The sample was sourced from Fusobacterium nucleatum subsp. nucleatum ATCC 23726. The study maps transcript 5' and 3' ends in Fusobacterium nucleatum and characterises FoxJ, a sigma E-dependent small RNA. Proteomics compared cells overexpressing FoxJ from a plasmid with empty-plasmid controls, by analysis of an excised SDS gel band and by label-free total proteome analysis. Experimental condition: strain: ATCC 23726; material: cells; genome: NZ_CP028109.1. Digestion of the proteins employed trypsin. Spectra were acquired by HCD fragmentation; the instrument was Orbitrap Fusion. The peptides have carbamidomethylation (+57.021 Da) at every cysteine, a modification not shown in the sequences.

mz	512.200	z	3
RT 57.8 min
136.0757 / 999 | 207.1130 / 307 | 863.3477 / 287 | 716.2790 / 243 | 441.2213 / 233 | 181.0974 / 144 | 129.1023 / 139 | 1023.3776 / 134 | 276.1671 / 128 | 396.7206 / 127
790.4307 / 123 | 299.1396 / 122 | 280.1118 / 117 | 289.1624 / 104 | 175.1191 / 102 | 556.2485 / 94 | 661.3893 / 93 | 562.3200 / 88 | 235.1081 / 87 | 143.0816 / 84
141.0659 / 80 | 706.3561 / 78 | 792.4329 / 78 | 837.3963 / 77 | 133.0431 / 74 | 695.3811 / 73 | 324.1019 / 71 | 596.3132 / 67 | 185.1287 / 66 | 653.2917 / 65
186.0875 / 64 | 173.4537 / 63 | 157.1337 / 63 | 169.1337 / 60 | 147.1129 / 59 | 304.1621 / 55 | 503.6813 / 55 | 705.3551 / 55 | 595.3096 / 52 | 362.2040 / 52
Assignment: GGAYYCFCDHER
Certainty: secure
PTMs: only the fixed ones
Elemental formula: C65H87N19O21S2
Calculated mass: 1533.5765 Da
Intensity explained: 55%
Bonds covered: 8 of 11
Protein match: Glutamate--tRNA ligase (gltX, Q8RDZ8)
Taxon: Fusobacterium nucleatum
Observed mass: 1533.578 Da
Order taken from the database: G1-A3
Identified fragments:
133.0431: imm(C(cam))
136.0757: imm(Y)
175.1191: y1
186.0875: b3
207.1130: int. AY-CO
235.1081: int. AY
304.1621: y2
324.1019: int. YC
441.2213: y3
503.6813: y7-NH3++
556.2485: y4
716.2790: y5
863.3477: y6
1023.3776: y7